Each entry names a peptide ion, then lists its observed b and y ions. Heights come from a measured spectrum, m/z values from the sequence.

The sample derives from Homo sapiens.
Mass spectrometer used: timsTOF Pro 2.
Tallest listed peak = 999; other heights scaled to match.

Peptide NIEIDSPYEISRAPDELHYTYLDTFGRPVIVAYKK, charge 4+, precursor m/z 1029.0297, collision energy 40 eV
228.134	684	b2
357.177	444	b3
438.271	204	y3
470.261	185	b4
585.288	999	b5
689.914	389	y12^2+
936.025	204	y16^2+
1061.479	185	b9
1086.086	759	y18^2+
1172.558	833	b20^2+
1368.145	906	b23^2+
1526.816	204	y26^2+

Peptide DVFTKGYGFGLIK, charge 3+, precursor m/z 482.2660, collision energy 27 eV
215.103	342	b2
260.197	999	y2
373.281	628	y3
399.231	728	y7^2+
430.302	171	y4
491.790	671	y9^2+
542.313	814	y10^2+
577.371	143	y5
615.848	714	y11^2+
634.392	157	y6
797.456	414	y7
811.398	314	b7
854.477	371	y8
982.572	628	y9
1083.620	514	y10

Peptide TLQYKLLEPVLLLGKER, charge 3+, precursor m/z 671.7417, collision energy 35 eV
215.139	708	b2
301.685	985	y5^2+
343.198	791	b3
358.227	721	y6^2+
414.769	541	y7^2+
432.257	194	y3
489.278	819	y4
495.287	846	b8^2+
506.261	333	b4
512.829	319	y9^2+
543.813	999	b9^2+
593.348	999	b10^2+
602.362	902	y5
633.893	736	y11^2+
634.356	375	b5
690.435	389	y12^2+
706.432	166	b12^2+
715.446	708	y6
747.440	486	b6
828.530	597	y7
836.014	430	y14^2+
860.524	291	b7
900.043	513	y15^2+
927.599	153	y8
989.567	791	b8
1024.651	500	y9
1153.694	597	y10
1185.688	139	b10
1266.778	153	y11
1507.957	139	y13

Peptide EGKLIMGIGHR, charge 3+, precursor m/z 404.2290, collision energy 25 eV
271.171	112	b5^2+
312.178	683	y2
315.166	387	b3
369.199	999	y3
392.218	550	y7^2+
428.250	112	b4
482.283	428	y4
539.305	336	y5
541.319	887	y10^2+
541.334	357	b5
670.345	398	y6
729.396	347	b7
783.429	245	y7

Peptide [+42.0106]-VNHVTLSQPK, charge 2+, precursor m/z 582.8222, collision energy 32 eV
244.166	214	y2
372.224	102	y3
492.257	112	b4
572.340	357	y5
673.388	999	y6
706.388	245	b6
772.456	489	y7
793.420	265	b7
909.515	235	y8

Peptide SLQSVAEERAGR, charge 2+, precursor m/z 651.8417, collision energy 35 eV
329.182	557	b3
416.214	126	b4
459.279	316	y4
588.321	999	y5
717.364	493	y6
788.401	139	y7
887.469	531	y8
974.501	582	y9
1102.560	316	y10
1128.564	139	b11

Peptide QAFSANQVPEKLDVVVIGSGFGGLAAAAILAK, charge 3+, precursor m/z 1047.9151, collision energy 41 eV
331.234	784	y3
657.429	753	y7
813.928	999	b15^2+
846.410	154	b8
955.594	815	y11
1035.620	169	y22^2+
1159.683	983	y13
1243.158	692	b25^2+
1246.715	307	y14
1303.737	169	y15
1416.821	768	y16
1515.889	154	y17

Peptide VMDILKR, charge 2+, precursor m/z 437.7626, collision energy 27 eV
231.116	114	b2
303.214	145	y2
346.143	322	b3
416.298	193	y3
459.227	153	b4
529.382	484	y4
572.311	201	b5
644.409	999	y5
775.449	440	y6

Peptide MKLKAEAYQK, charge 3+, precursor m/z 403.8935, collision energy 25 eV
275.171	999	y2
373.227	522	b3
419.227	488	y7^2+
438.235	500	y3
509.272	566	y4
539.816	477	y9^2+
638.314	278	y5
709.352	266	y6
772.439	233	b7
837.446	266	y7
950.531	111	y8

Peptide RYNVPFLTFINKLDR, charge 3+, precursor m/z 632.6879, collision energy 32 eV
267.145	112	b4^2+
315.672	469	b5^2+
379.730	877	y6^2+
403.230	122	y3
434.215	326	b3
445.748	999	b7^2+
496.272	398	b8^2+
531.325	662	y4
533.283	622	b4
560.330	928	y9^2+
630.336	122	b5
645.368	275	y5
682.390	285	y11^2+
758.452	571	y6
777.404	133	b6
890.488	102	b7
905.520	245	y7
991.536	306	b8
1006.568	275	y8
1119.652	102	y9
1138.604	316	b9
1266.720	102	y10